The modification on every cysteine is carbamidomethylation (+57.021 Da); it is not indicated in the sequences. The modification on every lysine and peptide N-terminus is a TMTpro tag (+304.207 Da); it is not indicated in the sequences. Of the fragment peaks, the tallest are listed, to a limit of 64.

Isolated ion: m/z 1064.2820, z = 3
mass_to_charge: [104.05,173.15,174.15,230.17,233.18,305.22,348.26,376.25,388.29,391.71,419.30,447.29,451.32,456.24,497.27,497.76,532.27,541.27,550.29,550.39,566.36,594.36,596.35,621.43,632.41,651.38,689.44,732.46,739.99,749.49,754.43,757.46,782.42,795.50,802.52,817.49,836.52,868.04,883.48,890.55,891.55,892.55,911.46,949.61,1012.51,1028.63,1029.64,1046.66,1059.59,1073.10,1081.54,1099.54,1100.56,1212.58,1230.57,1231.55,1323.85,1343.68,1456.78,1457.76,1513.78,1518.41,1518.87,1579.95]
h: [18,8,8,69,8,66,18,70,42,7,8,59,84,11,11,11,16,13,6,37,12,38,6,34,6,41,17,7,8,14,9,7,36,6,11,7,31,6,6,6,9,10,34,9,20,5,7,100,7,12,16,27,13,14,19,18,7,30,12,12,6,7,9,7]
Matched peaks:
451.32: y1 +K
550.39: y2 +V
621.43: y3 +A
749.49: y4 +Q
836.52: y5 +S
949.61: y6 +L
1046.66: y7 +P
739.99: y8++ +K
868.04: y11++ +GAQ
376.25: b1 +A
447.29: b2 +A
594.36: b3 +F
651.38: b4 +G
782.42: b5 +M
911.46: b6 +E
1012.51: b7 +T
1099.54: b8 +S
1230.57: b9 +M
1343.68: b10 +L
1456.78: b11 +L
1513.78: b12 +G
1073.10: b15++ +AQK
732.46: y4-NH3
1029.64: y7-NH3
795.50: y9-NH3++
1081.54: b8-H2O
1212.58: b9-H2O
348.26: a1
419.30: a2
566.36: a3
754.43: a5
497.27: internal PLSQA
596.35: internal PLSQAV
632.41: internal AQK
104.05: imm. M
305.22: intact tag
First choice: AAFGMETSMLLGAQKPLSQAVK, high
Theoretical neutral mass: 3189.8075 Da; Matched intensity: 72%; Bond coverage: 20 of 21; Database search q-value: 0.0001; Neutral mass: 3189.824 Da

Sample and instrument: The sample was sourced from Mus musculus. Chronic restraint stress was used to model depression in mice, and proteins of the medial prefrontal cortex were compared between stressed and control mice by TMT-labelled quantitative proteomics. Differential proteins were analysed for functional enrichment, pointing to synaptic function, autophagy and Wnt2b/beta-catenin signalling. Experimental condition: material: medial prefrontal cortex. Digestion protease: trypsin. MS used: Orbitrap Fusion Lumos.